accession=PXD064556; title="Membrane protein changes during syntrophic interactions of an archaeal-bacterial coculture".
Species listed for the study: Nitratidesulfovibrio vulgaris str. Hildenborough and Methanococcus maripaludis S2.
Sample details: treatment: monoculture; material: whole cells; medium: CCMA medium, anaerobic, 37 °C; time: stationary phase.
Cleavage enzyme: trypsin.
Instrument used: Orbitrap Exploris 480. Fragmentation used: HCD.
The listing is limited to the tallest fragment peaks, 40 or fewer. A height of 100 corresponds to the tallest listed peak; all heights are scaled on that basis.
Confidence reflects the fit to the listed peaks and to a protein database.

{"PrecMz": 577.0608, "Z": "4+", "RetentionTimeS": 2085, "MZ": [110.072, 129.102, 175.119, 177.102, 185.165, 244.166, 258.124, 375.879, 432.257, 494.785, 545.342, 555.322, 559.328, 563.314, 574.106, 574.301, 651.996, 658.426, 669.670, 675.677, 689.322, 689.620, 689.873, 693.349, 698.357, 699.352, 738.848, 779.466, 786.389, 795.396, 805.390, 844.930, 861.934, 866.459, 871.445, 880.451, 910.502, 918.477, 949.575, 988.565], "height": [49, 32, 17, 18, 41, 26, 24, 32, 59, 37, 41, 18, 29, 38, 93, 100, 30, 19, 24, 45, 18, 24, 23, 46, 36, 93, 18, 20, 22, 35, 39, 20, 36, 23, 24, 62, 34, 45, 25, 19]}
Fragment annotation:
| m/z | ion |
|---|---|
| 175.119 | y(1) |
| 805.390 | y(12)^2 |
| 861.934 | y(13)^2 |
| 918.477 | y(14)^2 |
| 698.357 | y(16)^3 |
| 699.352 | y(5)-NH3 |
| 689.322 | y(10)-NH3^2 |
| 185.165 | a(2) |
What it could be:
1) VIAWLLSKEYRDDWIQNR - good, 90%
Molecular formula: C106H161N29O29
Precursor error: +5.5 ppm
Share of listed intensity explained: 23%
Bonds covered: 5 of 17
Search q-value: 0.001
Organism: Methanococcus maripaludis
Precursor neutral mass: 2304.214 Da
Another precursor seems to contribute: EGGLRFGEMERDVLVAHGAAMLLKER, 5+, precursor 577.71. Ions: y(3) 432.257, y(4) 545.342, y(5) 658.426, y(9) 988.565